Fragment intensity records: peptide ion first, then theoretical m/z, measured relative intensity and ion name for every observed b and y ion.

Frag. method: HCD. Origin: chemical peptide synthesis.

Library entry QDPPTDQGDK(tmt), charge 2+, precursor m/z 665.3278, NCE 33
543.785: 100.0 y8++
495.259: 9.0 y7++
548.324: 8.0 y3
376.276: 6.0 y1
676.383: 6.0 y4
791.410: 4.0 y5
989.510: 4.0 y7
244.093: 3.0 b2
1086.563: 3.0 y8
341.146: 2.0 b3
491.303: 2.0 y2
892.457: 2.0 y6
539.246: 1.0 b5

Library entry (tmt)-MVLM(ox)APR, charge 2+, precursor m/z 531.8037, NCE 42
175.119: 100.0 y1
460.279: 80.7 b2
573.363: 80.7 b3
361.211: 64.8 b1
272.172: 37.5 y2
343.209: 21.6 y3
720.399: 15.9 b4
702.397: 8.0 y6
791.436: 5.7 b5

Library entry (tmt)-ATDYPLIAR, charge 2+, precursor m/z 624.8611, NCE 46
517.282: 100.0 b3
680.345: 52.0 b4
175.119: 43.0 y1
732.440: 30.0 y6
301.207: 13.0 b1
777.398: 11.0 b5
569.377: 10.0 y5
246.156: 8.0 y2
402.255: 7.0 b2
890.482: 5.0 b6
359.240: 4.0 y3
472.324: 2.0 y4
847.467: 2.0 y7
948.515: 1.0 y8

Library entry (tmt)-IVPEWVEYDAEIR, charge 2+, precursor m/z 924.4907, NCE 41
343.254: 100.0 b1
488.283: 55.0 y4
288.203: 46.0 y2
442.323: 40.0 b2
175.119: 35.0 y1
1406.659: 18.0 y11
668.418: 16.0 b4
766.373: 12.0 y6
854.497: 10.0 b5
1180.563: 10.0 y9
603.310: 5.0 y5
895.416: 5.0 y7
994.484: 5.0 y8
1505.727: 5.0 y12
953.566: 4.0 b6
1082.608: 4.0 b7
417.246: 3.0 y3
1309.606: 3.0 y10
1360.699: 1.0 b9

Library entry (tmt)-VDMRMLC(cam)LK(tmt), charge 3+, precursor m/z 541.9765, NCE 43
444.266: 100.0 b2
590.832: 96.0 y7++
376.276: 64.0 y1
649.390: 42.0 y3
489.360: 39.0 y2
329.239: 22.0 b1
762.474: 16.0 y4
366.207: 15.0 b4++
575.306: 12.0 b3
893.515: 10.0 y5
568.285: 6.0 b7++
648.345: 4.0 y8++
488.270: 3.0 b6++
431.727: 2.0 b5++
624.827: 2.0 b8++
1295.684: 2.0 y8